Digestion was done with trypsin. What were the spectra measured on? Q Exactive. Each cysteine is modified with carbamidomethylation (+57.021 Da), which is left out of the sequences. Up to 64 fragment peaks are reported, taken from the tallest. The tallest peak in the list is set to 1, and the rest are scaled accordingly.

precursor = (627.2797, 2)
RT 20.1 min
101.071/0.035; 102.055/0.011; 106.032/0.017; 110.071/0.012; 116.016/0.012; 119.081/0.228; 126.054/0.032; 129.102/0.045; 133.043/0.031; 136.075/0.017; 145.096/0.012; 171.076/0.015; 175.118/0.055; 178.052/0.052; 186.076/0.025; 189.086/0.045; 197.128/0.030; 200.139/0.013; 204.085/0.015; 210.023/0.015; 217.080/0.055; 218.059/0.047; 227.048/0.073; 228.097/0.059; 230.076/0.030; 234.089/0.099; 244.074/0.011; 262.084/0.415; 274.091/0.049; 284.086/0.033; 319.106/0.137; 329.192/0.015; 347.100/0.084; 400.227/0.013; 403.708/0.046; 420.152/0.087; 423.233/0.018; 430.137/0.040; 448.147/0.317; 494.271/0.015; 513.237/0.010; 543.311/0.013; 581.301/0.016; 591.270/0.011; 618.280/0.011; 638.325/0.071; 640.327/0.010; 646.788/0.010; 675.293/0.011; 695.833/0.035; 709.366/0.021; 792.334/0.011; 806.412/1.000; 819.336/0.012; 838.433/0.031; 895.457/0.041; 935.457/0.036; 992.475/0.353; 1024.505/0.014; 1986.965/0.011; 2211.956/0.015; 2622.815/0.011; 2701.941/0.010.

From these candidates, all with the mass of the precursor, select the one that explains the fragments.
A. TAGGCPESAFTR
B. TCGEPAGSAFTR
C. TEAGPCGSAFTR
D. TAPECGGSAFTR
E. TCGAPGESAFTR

Answer: B

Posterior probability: 99%
Peak labels: 102.06 imm(E); 133.04 imm(C(cam)); 175.12 y1; 218.06 CG internal; 234.09 a2; 244.07 b2-H2O; 262.08 b2; 319.11 b3; 347.10 CGE internal; 403.71 y8^2; 420.15 a4; 423.23 y3; 430.14 b4-H2O; 448.15 b4; 494.27 y4; 581.30 y5; 618.28 parent-H2O^2; 638.33 y6; 709.37 y7; 806.41 y8; 935.46 y9; 992.48 y10